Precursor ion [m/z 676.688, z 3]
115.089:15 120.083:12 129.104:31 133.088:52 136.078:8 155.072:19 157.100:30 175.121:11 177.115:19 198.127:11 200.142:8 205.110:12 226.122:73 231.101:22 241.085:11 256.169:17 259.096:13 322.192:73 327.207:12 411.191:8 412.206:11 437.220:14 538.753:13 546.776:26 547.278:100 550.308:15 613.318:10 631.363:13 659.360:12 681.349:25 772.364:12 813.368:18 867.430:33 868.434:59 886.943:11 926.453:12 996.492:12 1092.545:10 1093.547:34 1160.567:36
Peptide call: (carb)-IVAQYHIPHISTGDMFR
Probability correct: 0.85
Runners-up: none of these (0.15)
Modifications: carbamylation on the N-terminus
Elemental formula: C91H138N26O25S
Monoisotopic mass: 2027.0047 Da
Bonds covered: 8 of 16
Protein match: Adenylate kinase (adk, A0A1D2KD15)
Species: Brochothrix thermosphacta
Precursor neutral mass: 2027.042 Da
Annotated peaks: 120.083 -> imm F | 129.104 -> a(1) | 136.078 -> imm Y | 157.100 -> b(1) | 175.121 -> y(1) | 256.169 -> b(2) | 322.192 -> y(2) | 327.207 -> b(3) | 813.368 -> y(7) | 886.943 -> y(15)++ | 926.453 -> y(8) | 1160.567 -> y(10)

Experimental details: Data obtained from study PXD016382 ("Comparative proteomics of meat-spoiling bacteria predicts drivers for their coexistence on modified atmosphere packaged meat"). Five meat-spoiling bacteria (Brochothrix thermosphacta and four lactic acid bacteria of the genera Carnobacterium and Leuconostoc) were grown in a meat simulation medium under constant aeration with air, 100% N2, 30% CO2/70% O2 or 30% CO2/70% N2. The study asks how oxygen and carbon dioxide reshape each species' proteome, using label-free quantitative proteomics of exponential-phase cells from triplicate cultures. The proteins had been digested by trypsin. The instrument was Q Exactive HF-X, and the fragmentation method was HCD.